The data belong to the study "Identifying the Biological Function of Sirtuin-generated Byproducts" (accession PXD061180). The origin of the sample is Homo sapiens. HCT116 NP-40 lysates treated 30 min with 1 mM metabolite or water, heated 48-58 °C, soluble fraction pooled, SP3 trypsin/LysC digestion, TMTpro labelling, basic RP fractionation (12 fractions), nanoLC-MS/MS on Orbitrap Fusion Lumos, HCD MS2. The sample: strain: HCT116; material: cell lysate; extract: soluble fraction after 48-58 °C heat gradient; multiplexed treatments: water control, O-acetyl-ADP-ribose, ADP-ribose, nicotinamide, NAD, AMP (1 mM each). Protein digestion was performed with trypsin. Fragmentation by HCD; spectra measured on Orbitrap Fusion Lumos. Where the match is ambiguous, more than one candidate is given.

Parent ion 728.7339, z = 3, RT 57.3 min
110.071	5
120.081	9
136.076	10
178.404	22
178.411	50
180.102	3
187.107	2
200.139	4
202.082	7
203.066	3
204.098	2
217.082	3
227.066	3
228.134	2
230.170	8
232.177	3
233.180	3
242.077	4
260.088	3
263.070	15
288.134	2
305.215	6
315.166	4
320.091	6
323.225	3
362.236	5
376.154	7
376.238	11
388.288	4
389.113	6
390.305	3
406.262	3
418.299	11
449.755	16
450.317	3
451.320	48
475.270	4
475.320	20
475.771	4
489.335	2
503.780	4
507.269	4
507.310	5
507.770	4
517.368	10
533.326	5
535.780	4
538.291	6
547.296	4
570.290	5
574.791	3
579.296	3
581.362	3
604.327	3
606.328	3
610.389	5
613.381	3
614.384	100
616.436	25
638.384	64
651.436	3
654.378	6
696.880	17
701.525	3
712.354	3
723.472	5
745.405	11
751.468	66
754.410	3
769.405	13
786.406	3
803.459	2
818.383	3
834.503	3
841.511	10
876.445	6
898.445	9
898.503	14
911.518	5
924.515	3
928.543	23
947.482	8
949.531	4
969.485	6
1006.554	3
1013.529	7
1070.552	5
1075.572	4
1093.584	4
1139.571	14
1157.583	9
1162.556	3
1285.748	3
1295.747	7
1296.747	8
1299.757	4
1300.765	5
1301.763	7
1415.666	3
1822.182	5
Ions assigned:
  136.08 imm(Y)
  187.11 internal-SV
  200.14 internal-NI-CO
  202.08 internal-SN
  228.13 internal-NI
  242.08 internal-DGS-H2O
  260.09 internal-DGS
  263.07 internal-M[Oxidation]D
  305.22 cleaved tag
  315.17 internal-SNI
  320.09 internal-M[Oxidation]DG
  362.24 b1
  376.15 internal-LM[Oxidation]D
  451.32 y1
  475.32 b2
  610.39 a3
  614.38 y2
  638.38 b3
  723.47 a4
  751.47 b4
  834.50 b5-CH4SO
  841.51 y4
  898.50 b5
  911.52 y5-NH3
  928.54 y5
  949.53 b6-CH4SO
  1006.55 b7-CH4SO
  1013.53 b6
  1070.55 b7
  1093.58 b8-CH4SO
  1139.57 b8-H2O
  1157.58 b8
Ranked matches:
* [TMTpro]-GLYLM[Oxidation]DGSVSNIYK[TMTpro] | high
Mass error: +0.2 ppm
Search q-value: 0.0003
Source protein: Cytoplasmic FMR1-interacting protein 1 (CYFIP1, Q7L576)
Taxon: Homo sapiens
Cleavage: one end was not made by the enzyme